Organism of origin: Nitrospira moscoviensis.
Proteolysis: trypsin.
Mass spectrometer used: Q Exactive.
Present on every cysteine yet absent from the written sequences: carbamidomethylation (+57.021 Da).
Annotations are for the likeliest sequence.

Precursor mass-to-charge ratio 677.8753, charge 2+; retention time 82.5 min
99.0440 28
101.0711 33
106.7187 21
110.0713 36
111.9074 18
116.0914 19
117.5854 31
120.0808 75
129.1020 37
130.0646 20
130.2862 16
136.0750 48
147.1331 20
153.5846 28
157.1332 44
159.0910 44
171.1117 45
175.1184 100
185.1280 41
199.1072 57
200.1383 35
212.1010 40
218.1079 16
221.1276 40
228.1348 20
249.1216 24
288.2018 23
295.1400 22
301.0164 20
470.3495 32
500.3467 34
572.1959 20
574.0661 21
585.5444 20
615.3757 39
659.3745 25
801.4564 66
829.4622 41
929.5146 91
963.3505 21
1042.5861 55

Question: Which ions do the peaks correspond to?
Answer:
y(1): 175.1184
y(2): 288.2018
y(4): 500.3467
y(5): 615.3757
y(6): 801.4564
y(7): 929.5146
y(8): 1042.5861
b(2): 199.1072
b(3)-H2O: 295.1400
a(2): 171.1117
imm(Q): 101.0711
imm(W): 159.0910

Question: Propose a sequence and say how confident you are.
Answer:
* TPNLQWDLVLR (99%)

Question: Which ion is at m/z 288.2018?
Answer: The ion y(2) accounts for m/z 288.2018: the last 2 residues (LR), charge 1+.

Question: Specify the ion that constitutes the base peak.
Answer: Ion y(1) is the peak at m/z 175.1184: the last residue (R), charge 1+.